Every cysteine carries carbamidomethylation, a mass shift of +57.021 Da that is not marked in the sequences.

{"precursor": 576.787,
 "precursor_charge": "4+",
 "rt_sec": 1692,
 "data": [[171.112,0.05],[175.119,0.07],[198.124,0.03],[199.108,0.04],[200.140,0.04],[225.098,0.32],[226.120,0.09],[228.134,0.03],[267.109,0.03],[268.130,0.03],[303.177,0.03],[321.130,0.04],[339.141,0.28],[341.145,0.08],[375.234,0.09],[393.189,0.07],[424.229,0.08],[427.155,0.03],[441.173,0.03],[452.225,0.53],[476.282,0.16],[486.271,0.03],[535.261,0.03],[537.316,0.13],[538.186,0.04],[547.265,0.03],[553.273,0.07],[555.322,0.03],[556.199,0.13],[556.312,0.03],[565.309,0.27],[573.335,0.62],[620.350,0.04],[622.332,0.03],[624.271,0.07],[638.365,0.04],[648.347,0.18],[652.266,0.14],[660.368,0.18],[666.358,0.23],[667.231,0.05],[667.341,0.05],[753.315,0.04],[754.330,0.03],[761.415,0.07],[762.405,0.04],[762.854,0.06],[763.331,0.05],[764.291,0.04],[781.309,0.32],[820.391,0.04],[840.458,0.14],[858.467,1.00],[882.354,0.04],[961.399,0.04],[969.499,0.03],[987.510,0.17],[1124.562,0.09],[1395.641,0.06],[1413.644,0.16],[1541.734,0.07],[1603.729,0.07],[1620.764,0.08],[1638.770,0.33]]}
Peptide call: SHNLITPQDSSHEPTSPTSLR
ID confidence: 0.99
Not ruled out: none
Modifications: none; Chemical formula: C96H154N30O36; Bond coverage: 15 of 20; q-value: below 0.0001; Taxon: Sordaria macrospora; Measured neutral mass: 2303.119 Da
Marked peaks: 858.47 -> y8, 573.34 -> y5, 452.23 -> b4, 1638.77 -> y15, 225.10 -> b2, 339.14 -> b3, 565.31 -> b5, 666.36 -> b6, 648.35 -> b6-H2O, 660.37 -> y6, 987.51 -> y9, 476.28 -> y4, 840.46 -> y8-H2O, 652.27 -> PQDSSH internal, 537.32 -> a5, 226.12 -> PQ internal, 375.23 -> y3, 1124.56 -> y10, 424.23 -> a4, 341.15 -> PQD internal, 1620.76 -> y15-H2O, 175.12 -> y1, 761.42 -> y7, 762.85 -> y14-NH3++, 1395.64 -> y13-H2O, 171.11 -> TP-CO internal, 200.14 -> NL-CO internal, 199.11 -> TP internal, 638.37 -> a6, 321.13 -> b3-H2O, 267.11 -> HE internal, 547.27 -> b10++, 427.16 -> DSSH internal, 555.32 -> y5-H2O, 441.17 -> SSHE internal, 228.13 -> NL internal, 969.50 -> y9-H2O, 556.31 -> y5-NH3, 198.12 -> PQ-CO internal

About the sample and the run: This one is from Sordaria macrospora. Protein digestion was performed with trypsin.